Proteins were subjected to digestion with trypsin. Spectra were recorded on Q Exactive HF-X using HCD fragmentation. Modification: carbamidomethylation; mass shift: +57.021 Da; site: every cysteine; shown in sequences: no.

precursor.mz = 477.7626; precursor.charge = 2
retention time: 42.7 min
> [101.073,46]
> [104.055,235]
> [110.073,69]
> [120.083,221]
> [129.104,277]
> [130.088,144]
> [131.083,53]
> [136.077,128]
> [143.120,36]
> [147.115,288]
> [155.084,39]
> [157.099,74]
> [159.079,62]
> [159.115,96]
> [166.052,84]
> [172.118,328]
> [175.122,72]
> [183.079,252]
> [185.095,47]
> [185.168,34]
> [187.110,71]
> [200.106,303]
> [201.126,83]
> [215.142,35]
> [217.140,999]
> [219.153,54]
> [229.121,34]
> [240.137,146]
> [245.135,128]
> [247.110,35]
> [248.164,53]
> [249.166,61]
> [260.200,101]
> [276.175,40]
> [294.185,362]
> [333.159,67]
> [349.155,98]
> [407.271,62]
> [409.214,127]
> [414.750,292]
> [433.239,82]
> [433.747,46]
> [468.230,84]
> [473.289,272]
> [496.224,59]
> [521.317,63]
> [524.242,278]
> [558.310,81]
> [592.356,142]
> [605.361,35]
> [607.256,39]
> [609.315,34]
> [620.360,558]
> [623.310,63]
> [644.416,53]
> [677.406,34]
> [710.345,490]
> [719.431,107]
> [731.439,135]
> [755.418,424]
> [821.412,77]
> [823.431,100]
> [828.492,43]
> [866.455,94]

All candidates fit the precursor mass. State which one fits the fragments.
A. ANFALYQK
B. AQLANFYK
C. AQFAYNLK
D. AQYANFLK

Candidate D: AQYANFLK. In terms of matched b and y ions, the counts are 2 for A, 3 for B, 4 for C and 7 for D.

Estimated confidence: firm
Peak assignments: y1 147.115; y2 260.200; y3 407.271; y4 521.317; y5 592.356; y6 755.418; b2 200.106; y1-H2O 129.104; y1-NH3 130.088; y7-NH3 866.455; b2-NH3 183.079; int. ANF 333.159; int. YAN 349.155; int. YANF 496.224; immonium Q 101.073; immonium F 120.083; immonium Y 136.077